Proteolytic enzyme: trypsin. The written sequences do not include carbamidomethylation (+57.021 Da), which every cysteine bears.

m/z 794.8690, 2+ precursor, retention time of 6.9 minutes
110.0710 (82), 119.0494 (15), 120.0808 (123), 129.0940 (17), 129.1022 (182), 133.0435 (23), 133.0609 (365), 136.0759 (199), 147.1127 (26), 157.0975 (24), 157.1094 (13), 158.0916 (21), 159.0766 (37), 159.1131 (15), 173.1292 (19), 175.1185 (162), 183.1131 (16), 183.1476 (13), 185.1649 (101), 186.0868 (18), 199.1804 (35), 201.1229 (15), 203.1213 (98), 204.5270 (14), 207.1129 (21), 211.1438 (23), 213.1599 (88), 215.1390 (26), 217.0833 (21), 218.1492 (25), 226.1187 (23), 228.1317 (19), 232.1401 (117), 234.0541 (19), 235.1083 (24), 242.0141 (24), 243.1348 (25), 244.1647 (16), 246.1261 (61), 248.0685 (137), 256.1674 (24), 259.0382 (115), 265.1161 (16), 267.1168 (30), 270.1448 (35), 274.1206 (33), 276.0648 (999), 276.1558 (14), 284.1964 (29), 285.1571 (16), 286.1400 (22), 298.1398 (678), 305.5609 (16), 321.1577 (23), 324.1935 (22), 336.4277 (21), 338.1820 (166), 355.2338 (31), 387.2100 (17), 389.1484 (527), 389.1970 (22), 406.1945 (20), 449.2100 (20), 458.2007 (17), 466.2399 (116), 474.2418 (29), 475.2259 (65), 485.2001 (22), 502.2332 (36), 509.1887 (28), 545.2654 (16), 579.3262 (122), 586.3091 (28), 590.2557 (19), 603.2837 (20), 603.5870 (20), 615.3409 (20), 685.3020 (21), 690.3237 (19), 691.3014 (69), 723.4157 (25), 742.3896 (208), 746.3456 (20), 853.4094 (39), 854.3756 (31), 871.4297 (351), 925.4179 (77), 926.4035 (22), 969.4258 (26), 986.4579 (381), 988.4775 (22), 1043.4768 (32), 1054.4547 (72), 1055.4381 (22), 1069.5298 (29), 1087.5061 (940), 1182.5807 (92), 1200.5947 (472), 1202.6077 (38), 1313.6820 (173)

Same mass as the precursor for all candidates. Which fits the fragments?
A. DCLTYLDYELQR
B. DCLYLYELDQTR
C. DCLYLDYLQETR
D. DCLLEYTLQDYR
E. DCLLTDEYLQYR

E, that is, DCLLTDEYLQYR. Matching b and y ions: 5 for A, 5 for B, 5 for C, 8 for D and 14 for E.

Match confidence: 0.99
Ions assigned: 175.1185 (y1), 338.1820 (y2), 466.2399 (y3), 579.3262 (y4), 742.3896 (y5), 871.4297 (y6), 986.4579 (y7), 1087.5061 (y8), 1200.5947 (y9), 1313.6820 (y10), 276.0648 (b2), 389.1484 (b3), 502.2332 (b4), 603.2837 (b5), 157.1094 (y1-H2O), 158.0916 (y1-NH3), 321.1577 (y2-NH3), 449.2100 (y3-NH3), 969.4258 (y7-NH3), 1182.5807 (y9-H2O), 248.0685 (a2), 474.2418 (a4), 215.1390 (internal LT), 217.0833 (internal TD), 246.1261 (internal CL-CO), 274.1206 (internal CL), 406.1945 (internal EYL), 509.1887 (internal TDEY), 133.0435 (Imm-C(cam)), 136.0759 (Imm-Y)